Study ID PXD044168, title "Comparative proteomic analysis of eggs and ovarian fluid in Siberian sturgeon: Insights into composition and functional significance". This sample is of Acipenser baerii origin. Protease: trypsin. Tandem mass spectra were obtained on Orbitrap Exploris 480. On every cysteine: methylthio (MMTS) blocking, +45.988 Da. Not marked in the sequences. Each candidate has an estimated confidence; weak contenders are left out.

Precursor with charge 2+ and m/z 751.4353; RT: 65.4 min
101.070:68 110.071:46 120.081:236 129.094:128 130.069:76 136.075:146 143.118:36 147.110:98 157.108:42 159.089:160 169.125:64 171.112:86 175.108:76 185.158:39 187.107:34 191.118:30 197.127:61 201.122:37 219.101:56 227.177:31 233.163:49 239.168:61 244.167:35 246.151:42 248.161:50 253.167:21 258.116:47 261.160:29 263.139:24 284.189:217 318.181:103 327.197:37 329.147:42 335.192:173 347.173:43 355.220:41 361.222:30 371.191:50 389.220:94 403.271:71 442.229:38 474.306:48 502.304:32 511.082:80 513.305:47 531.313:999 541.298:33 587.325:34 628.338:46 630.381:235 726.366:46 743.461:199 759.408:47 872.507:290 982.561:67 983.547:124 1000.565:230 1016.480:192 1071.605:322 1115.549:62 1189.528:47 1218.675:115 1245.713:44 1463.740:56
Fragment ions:
y5+	531.313
y10+	1071.605
y8+	872.507
immonium F	120.081
y6+	630.381
y9+	1000.565
y7+	743.461
y3+	335.192
y9-NH3+	983.547
y11+	1218.675
internal GLF	318.181
y1+	147.110
internal GLFA	389.220
b2+	171.112
immonium Q	101.070
y9-H2O+	982.561
internal VP	197.127
y2+	248.161
internal QEI	371.191
internal LF-CO	233.163
a5+	474.306
b7+	759.408
y5-H2O+	513.305
internal FAQ	347.173
internal AQE	329.147
internal AQEI	442.229
a2+	143.118
internal VS	187.107
b5+	502.304
internal LF	261.160
Best match: LGLFAQEIVPVSTK (very strong)
Chemical formula: C70H116N16O20; Bonds covered: 11 of 13; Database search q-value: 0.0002; Observed mass: 1500.856 Da; Stretches of unproven order: L1-G2, P10-V11